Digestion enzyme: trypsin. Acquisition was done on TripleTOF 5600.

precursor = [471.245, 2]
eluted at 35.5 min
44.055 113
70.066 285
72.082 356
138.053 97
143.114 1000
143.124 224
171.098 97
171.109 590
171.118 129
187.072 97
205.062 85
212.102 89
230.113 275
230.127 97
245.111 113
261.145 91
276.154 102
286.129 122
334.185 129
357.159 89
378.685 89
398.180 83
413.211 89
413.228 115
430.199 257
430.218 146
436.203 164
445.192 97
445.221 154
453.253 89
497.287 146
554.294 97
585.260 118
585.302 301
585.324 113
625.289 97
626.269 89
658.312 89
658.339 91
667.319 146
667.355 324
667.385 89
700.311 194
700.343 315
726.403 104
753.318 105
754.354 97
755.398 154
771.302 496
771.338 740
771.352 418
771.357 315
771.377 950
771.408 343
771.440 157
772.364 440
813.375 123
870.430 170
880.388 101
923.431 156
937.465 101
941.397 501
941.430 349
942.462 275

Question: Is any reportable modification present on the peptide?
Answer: None to report.

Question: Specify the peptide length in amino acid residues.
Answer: Its length is 9 residues.

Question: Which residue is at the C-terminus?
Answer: Lysine, K.

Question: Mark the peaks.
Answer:
- y(2) +EK, 276.154
- y(3) +H, 413.211
- y(5) +AT, 585.302
- y(6) +D, 700.311
- y(7) +A, 771.357
- y(8) +V, 870.430
- b(2) +AV, 171.109
- b(8)^2+, 398.180
- y(7)-NH3, 754.354
- a(2), 143.114
- imm(V), 72.082

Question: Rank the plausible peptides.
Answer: AVADATHEK
Probability correct: 99%

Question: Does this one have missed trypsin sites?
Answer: Missed sites: 0.

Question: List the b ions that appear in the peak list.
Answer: b2 and b8.